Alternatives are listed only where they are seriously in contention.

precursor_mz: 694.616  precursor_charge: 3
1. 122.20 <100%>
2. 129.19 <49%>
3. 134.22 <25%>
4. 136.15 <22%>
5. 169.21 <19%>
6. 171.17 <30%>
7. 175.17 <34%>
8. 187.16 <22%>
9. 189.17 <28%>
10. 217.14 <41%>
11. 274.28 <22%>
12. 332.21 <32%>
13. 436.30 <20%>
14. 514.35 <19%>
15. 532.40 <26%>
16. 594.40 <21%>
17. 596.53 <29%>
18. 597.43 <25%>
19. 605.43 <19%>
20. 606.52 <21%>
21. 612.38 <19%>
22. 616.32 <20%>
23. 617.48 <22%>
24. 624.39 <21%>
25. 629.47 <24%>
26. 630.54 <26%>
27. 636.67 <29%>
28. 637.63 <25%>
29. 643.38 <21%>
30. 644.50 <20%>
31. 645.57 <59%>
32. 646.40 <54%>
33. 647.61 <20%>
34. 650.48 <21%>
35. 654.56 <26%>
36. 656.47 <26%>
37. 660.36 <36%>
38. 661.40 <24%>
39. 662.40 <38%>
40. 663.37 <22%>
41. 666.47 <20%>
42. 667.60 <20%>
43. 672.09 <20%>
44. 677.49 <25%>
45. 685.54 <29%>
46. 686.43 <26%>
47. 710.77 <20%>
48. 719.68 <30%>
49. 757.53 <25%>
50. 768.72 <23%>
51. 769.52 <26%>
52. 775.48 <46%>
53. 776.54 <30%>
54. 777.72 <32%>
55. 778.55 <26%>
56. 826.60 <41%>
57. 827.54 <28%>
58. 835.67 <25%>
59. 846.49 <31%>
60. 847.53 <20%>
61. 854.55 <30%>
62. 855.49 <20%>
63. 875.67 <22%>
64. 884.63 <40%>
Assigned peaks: 175.17 y1 | 189.17 a2 | 217.14 b2 | 274.28 y2 | 332.21 b3 | 514.35 y4-H2O | 532.40 y4 | 605.43 b11-H3PO4²⁺ or y10-H2O²⁺ | 643.38 y5-NH3 | 654.56 b11²⁺ | 660.36 y5 | 662.40 prec-H3PO4³⁺ | 775.48 y6 | 776.54 y6 13C | 826.60 y13²⁺ | 846.49 y7 | 847.53 y7 13C | 884.63 y15-H3PO4²⁺
Peptide call: TDDVS(ph)EKT(ph)SLADQEEVR
How sure: speculative
Other candidates: TDDVS(ph)EKTS(ph)LADQEEVR - speculative; TDDVSEKT(ph)S(ph)LADQEEVR - speculative
These differ only in where the modification sits.
Species: Homo sapiens; Measured neutral mass: 2080.826 Da

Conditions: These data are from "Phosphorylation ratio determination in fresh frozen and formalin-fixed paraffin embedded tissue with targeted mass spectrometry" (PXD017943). This sample is of Homo sapiens origin. Sample details: material: formalin-fixed paraffin-embedded brain tissue; clinical group: normal brain. The spectra were recorded on Orbitrap Fusion Lumos. Expect fragment mass errors of up to 0.5 m/z.